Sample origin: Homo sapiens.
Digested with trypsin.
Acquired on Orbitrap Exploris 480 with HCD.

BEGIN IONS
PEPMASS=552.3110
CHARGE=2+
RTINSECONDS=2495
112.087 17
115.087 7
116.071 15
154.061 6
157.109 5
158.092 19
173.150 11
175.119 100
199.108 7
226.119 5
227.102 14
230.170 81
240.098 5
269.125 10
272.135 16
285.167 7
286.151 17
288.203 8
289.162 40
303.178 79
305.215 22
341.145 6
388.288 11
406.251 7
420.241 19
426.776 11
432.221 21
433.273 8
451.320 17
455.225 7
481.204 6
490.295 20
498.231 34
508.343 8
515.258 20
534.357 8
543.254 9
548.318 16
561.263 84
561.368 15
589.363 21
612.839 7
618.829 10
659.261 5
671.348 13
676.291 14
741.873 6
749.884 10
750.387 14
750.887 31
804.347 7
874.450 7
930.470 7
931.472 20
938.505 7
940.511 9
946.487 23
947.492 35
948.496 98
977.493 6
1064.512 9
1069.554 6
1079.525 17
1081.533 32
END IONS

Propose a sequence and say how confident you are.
{"(+304.21)-QGVPENR": "high"}

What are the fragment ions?
112.087: imm R-NH3, 157.109: y1-H2O, 158.092: y1-NH3, 175.119: y1, 272.135: y2-NH3, 289.162: y2, 305.215: tag ion, 341.145: internal-PEN, 433.273: b1, 490.295: b2, 498.231: y4-NH3, 515.258: y4, 561.368: a3, 589.363: b3, 671.348: y6
Probably mixed in: (+304.21)-DK(+304.21)QDEEQR/3 at m/z 552.63, with 303.178: y2, 432.221: y3, 561.263: y4, 676.291: y5, 804.347: y6